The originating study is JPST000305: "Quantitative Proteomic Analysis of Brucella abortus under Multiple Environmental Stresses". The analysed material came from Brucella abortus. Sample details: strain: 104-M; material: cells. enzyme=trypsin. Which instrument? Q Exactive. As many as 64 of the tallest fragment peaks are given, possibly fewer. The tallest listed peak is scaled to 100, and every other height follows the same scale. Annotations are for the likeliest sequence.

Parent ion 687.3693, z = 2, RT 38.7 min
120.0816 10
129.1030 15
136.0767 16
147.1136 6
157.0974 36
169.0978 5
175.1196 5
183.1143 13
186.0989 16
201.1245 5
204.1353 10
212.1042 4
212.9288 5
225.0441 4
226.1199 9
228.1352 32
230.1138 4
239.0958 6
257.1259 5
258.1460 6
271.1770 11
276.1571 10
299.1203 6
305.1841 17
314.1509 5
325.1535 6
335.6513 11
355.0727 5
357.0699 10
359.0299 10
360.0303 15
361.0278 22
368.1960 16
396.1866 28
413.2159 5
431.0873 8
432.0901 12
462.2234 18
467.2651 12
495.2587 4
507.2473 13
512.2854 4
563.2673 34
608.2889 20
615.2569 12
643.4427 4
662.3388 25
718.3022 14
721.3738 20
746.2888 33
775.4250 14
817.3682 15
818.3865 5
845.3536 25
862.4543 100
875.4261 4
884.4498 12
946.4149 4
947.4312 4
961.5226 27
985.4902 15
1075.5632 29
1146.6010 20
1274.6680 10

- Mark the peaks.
  129.1030	a2
147.1136	y1
157.0974	b2
183.1143	internal-SL-H2O
201.1245	internal-SL
228.1352	b3
257.1259	internal-AAN
258.1460	y2-H2O
276.1571	y2
396.1866	b5-NH3
413.2159	b5
462.2234	y4
495.2587	b6-NH3
512.2854	b6
563.2673	y5
662.3388	y6
775.4250	y7
862.4543	y8
961.5226	y9
1075.5632	y10
1146.6010	y11
1274.6680	y13

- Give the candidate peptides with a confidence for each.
  VGAANVSLVTGEEK - 0.99
Another precursor seems to contribute: NDRDNMVTQTYLTSDTGK (3+, m/z 686.99): y2 204.1353, y3 305.1841, y6 608.2889, y7 721.3738, b6 746.2888, b8 946.4149, y9 985.4902